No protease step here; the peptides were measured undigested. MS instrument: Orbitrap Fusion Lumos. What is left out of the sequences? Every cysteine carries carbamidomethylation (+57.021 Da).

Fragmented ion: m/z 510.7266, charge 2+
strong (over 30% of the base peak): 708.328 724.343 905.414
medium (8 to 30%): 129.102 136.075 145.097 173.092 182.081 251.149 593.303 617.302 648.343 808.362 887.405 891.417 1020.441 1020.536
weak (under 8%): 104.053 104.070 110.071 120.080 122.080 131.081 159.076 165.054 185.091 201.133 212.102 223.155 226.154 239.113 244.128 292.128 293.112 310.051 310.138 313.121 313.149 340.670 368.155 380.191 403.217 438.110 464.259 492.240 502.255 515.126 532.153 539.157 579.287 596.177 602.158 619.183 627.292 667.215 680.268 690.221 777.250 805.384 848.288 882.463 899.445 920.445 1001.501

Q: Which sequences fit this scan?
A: DPKTHEMY
Match probability: 99%
Runners-up: none

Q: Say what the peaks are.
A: 182.08 y1; 313.12 y2; 680.27 y5; 808.36 y6; 905.41 y7; 579.29 b5; 708.33 b6; 887.41 y7-18; 185.09 a2; 1020.44 precursor; 368.16 int(THE); 464.26 int(PKTH); 593.30 int(PKTHE); 724.34 int(PKTHEM); 104.05 immonium M; 110.07 immonium H; 136.08 immonium Y

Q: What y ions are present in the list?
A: y1, y2, y5, y6 and y7.

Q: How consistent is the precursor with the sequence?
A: The calculated value is m/z 510.7264, and the resulting error is +0.4 ppm.

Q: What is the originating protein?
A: Phosphatidylinositol 3-kinase catalytic subunit type 3 (PIK3C3, Q8NEB9, Homo sapiens), residues 510 to 517.

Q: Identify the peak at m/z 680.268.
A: The ion observed at m/z 680.268 is y5. It represents the last 5 residues (THEMY), charge 1+.